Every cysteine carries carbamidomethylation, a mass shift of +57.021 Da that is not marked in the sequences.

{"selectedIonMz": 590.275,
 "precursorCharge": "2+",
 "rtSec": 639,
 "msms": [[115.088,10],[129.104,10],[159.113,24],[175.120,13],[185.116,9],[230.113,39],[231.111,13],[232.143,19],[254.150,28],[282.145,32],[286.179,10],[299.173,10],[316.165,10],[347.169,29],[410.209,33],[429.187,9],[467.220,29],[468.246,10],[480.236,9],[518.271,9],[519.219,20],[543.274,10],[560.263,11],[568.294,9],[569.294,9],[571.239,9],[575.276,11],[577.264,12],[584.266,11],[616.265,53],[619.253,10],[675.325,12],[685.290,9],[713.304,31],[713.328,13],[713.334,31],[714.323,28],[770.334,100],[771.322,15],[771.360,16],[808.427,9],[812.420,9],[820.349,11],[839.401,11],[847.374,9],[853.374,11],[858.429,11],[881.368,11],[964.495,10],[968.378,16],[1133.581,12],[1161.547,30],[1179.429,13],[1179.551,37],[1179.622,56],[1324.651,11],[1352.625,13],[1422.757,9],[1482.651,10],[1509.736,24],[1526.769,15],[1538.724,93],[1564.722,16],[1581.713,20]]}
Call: (-17.03)-QGIQGPPGDDGR
ID confidence: fairly confident, 90%
Elemental formula: C48H74N16O19 | Calculated mass: 1178.5316 Da | Measured neutral mass: 1178.535 Da
Ion assignments: 175.120 is y1; 232.143 is y2; 254.150 is a3; 282.145 is b3; 299.173 is internal GIQ; 347.169 is y3; 410.209 is b4; 467.220 is b5; 519.219 is y5; 616.265 is y6; 713.328 is y7; 770.334 is y8; 881.368 is y9-NH3; 1179.551 is prec

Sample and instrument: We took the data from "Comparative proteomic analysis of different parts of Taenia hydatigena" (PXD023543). The sample material stems from Taenia hydatigena. The peptides come from proteins digested with trypsin. The data come from TripleTOF 5600.